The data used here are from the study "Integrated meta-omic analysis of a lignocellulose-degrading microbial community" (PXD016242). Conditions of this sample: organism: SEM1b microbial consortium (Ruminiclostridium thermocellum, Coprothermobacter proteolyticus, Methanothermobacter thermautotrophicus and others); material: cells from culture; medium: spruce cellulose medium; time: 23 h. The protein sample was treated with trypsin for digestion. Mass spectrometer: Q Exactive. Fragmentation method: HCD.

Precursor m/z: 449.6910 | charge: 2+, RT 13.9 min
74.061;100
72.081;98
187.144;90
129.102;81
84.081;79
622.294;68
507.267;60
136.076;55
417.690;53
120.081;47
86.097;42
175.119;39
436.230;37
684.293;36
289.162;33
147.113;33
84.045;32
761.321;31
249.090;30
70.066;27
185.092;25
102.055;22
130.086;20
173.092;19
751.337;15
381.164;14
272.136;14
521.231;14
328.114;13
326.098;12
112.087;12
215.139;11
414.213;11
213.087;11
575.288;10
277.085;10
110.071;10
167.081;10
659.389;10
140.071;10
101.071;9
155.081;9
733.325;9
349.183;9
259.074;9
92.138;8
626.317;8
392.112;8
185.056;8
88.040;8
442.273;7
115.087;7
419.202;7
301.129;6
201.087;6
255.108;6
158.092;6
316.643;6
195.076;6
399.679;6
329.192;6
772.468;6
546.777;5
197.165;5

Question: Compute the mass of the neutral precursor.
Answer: 897.367 Da [(m/z − 1.00728) × 2].

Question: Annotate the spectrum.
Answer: 84.045 imm(E-H2O), 88.040 imm(D), 102.055 imm(E), 112.087 imm(R-NH3), 120.081 imm(F), 158.092 y1-NH3, 175.119 y1, 213.087 b2-CH4SO, 249.090 a2, 259.074 b2-H2O, 272.136 y2-NH3, 277.085 b2, 289.162 y2, 328.114 b3-CH4SO, 392.112 b3, 417.690 prec-CH4SO²⁺, 419.202 y3-NH3, 436.230 y3, 507.267 y4, 622.294 y5, 733.325 y6-H2O, 751.337 y6

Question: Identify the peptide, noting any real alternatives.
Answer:
1. M[+15.9949]EDAFNR [99%]

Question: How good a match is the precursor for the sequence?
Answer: The theoretical value, m/z 449.6898, yields a relative error of +2.6 ppm.